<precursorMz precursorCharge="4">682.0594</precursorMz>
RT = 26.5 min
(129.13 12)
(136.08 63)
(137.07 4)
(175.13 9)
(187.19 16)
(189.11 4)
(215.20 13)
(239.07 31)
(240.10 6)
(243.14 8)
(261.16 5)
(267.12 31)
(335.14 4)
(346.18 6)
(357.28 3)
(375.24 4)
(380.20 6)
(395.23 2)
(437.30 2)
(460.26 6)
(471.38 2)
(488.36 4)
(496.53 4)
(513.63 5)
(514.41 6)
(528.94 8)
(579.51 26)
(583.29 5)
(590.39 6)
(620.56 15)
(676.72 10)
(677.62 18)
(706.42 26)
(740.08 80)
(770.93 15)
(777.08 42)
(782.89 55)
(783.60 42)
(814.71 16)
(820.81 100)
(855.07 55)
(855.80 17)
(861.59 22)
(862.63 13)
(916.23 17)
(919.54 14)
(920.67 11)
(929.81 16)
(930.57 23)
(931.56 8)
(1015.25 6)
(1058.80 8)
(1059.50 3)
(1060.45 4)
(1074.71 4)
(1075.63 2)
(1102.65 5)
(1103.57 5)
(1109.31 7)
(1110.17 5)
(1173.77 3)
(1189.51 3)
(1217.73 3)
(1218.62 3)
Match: YCIETSGIHSSGSMDTHSLESKAER
Certainty: 0.99
Molecular formula: C111H177N33O43S2
Theoretical neutral mass: 2724.2119 Da
Error: -1.3 ppm
Bonds covered: 14 of 24
Precursor neutral mass: 2724.208 Da
Peaks accounted for:
136.08,imm. Y
175.13,y1
239.07,a2
267.12,b2
357.28,y3-H2O
375.24,y3
380.20,b3
460.26,y8++
528.94,y9++
579.51,y10++
590.39,y5
620.56,y17+++
677.62,precursor-H2O++++
706.42,y20+++
740.08,y21+++
782.89,y22+++
820.81,y23+++
855.07,y24+++
861.59,y16++
919.54,y8
929.81,y17++
1015.25,y19++
1058.80,y20++
1059.50,b20-H2O++
1109.31,y21++
1173.77,y22++

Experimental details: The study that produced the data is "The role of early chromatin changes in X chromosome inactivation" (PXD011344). Origin (species): Mus musculus. Sample details: strain: TX1072 female embryonic stem cell line or derived clone; material: embryonic stem cell nuclear extract; extract: anti-FLAG immunoprecipitation, on-bead digest. Proteolysis: trypsin. The spectra come from Orbitrap Fusion, and fragmentation was by HCD. Fragment m/z values are accurate only to about 0.5.